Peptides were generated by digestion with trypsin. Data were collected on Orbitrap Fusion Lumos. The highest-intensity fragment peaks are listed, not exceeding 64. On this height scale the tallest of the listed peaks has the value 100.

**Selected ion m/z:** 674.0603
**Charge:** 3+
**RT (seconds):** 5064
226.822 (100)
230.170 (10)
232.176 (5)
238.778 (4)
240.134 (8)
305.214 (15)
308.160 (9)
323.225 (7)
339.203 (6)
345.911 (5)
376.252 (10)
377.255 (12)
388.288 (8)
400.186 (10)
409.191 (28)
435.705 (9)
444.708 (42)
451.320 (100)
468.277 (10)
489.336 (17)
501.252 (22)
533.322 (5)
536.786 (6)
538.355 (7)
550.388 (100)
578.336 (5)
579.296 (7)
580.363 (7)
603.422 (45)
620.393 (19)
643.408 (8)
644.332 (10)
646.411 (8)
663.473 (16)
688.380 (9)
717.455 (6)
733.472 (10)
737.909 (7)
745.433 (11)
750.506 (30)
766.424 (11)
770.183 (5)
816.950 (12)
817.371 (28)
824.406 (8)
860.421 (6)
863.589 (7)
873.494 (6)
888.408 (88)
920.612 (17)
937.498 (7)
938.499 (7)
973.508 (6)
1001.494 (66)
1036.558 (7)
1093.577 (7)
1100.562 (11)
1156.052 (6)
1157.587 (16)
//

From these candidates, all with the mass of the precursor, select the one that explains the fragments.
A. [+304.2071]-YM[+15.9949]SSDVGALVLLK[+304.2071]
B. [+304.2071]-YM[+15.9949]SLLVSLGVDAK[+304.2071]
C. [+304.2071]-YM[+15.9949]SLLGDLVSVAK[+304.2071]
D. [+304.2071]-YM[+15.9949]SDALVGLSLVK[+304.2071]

D

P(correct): 99%
Assignments: 451.320 is y1, 550.388 is y2, 663.473 is y3, 750.506 is y4, 863.589 is y5, 920.612 is y6, 468.277 is b1, 817.371 is b4, 888.408 is b5, 1001.494 is b6, 1100.562 is b7, 1157.587 is b8, 733.472 is y4-NH3, 824.406 is b5-CH4SO, 937.498 is b6-CH4SO, 1036.558 is b7-CH4SO, 305.214 is whole tag, 938.499 is b6-CH4SO isotope